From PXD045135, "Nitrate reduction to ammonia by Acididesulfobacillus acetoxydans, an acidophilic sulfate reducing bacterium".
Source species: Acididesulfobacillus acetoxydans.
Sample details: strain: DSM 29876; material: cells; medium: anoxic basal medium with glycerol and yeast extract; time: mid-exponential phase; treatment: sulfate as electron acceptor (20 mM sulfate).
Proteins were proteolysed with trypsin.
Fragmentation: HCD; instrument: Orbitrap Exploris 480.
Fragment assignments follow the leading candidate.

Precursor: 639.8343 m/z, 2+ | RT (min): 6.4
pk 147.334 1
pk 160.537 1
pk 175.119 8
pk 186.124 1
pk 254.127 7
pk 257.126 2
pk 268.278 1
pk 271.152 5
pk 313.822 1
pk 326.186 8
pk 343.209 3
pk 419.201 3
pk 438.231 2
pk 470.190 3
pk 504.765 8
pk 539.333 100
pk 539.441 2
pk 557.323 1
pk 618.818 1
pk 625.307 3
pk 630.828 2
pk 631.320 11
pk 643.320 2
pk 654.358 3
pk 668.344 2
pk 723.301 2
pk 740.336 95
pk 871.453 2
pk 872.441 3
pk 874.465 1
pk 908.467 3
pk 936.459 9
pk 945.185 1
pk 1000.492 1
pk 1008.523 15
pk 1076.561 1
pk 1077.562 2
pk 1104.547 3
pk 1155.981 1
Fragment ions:
ion	m/z
y1	175.119
y3	343.209
y5	539.333
y6	654.358
y9	1008.523
y9++	504.765
b2	271.152
b5	625.307
b6	740.336
b7++	419.201
b8	936.459
b10	1104.547
y3-NH3	326.186
b2-NH3	254.127
b6-NH3	723.301
a8	908.467
p-H2O++	630.828
p-NH3++	631.320
internal-PQED	470.190
First choice: NRPQEDPVPAR
Match confidence: 0.99
Elemental formula: C53H87N19O18
Calculated monoisotopic mass: 1277.6476 Da
Mass error: +5.0 ppm
Matched intensity: 90%
Bond coverage: 6 of 10
Taxon: Acididesulfobacillus acetoxydans